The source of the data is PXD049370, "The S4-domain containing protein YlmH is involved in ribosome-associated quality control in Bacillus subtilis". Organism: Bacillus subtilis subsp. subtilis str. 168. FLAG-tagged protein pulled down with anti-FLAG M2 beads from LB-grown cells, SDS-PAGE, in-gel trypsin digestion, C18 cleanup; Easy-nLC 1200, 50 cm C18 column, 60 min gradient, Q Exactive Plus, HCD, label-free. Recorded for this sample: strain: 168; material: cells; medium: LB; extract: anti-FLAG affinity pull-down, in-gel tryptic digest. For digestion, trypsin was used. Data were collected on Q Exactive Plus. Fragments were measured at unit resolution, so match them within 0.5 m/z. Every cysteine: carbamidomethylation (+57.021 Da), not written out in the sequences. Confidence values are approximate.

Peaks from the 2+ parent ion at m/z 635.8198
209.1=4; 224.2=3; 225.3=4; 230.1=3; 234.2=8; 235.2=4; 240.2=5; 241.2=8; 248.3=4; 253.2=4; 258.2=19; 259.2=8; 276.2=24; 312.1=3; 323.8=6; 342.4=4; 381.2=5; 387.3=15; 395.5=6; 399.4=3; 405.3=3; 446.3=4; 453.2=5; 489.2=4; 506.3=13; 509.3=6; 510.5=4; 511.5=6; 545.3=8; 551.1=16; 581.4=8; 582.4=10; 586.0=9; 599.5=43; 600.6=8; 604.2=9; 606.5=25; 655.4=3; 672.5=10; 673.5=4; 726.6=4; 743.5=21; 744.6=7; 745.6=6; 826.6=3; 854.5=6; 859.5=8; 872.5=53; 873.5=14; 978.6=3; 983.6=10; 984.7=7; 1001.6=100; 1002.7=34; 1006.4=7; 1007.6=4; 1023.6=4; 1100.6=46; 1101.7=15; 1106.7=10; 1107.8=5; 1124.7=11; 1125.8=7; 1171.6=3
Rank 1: [+42.0106]-KVEEAYNFTK
Estimated confidence: 0.90
Theoretical neutral mass: 1269.6241 Da
Mass error: +0.7 ppm
Intensity explained: 67%
Protein: Small ribosomal subunit protein uS2 (rpsB, P21464)
Species: Bacillus subtilis
Observed mass: 1269.625 Da
Order not fixed by the main ion series: none
Peak assignments:
209.1=4 (n/a); 224.2=3 (n/a); 225.3=4 (n/a); 230.1=3 (n/a); 234.2=8 (n/a); 235.2=4 (n/a); 240.2=5 (n/a); 241.2=8 (n/a); 248.3=4 (y2); 253.2=4 (b2-NH3); 258.2=19 (n/a); 259.2=8 (n/a); 276.2=24 (n/a); 312.1=3 (n/a); 323.8=6 (n/a); 342.4=4 (n/a); 381.2=5 (n/a); 387.3=15 (n/a); 395.5=6 (y3); 399.4=3 (b3); 405.3=3 (n/a); 446.3=4 (n/a); 453.2=5 (n/a); 489.2=4 (n/a); 506.3=13 (n/a); 509.3=6 (y4); 510.5=4 (n/a); 511.5=6 (b4-NH3); 545.3=8 (n/a); 551.1=16 (y9^2); 581.4=8 (b5-H2O); 582.4=10 (b5-NH3); 586.0=9 (n/a); 599.5=43 (b5); 600.6=8 (b5+i); 604.2=9 (n/a); 606.5=25 (n/a); 655.4=3 (y5-NH3); 672.5=10 (y5); 673.5=4 (y5+i); 726.6=4 (n/a); 743.5=21 (y6); 744.6=7 (y6+i); 745.6=6 (n/a); 826.6=3 (n/a); 854.5=6 (y7-H2O); 859.5=8 (b7-NH3); 872.5=53 (y7); 873.5=14 (y7+i); 978.6=3 (n/a); 983.6=10 (y8-H2O); 984.7=7 (y8-H2O+i); 1001.6=100 (y8); 1002.7=34 (y8+i); 1006.4=7 (n/a); 1007.6=4 (n/a); 1023.6=4 (b8); 1100.6=46 (y9); 1101.7=15 (y9+i); 1106.7=10 (b9-H2O); 1107.8=5 (b9-H2O+i); 1124.7=11 (b9); 1125.8=7 (b9+i); 1171.6=3 (n/a)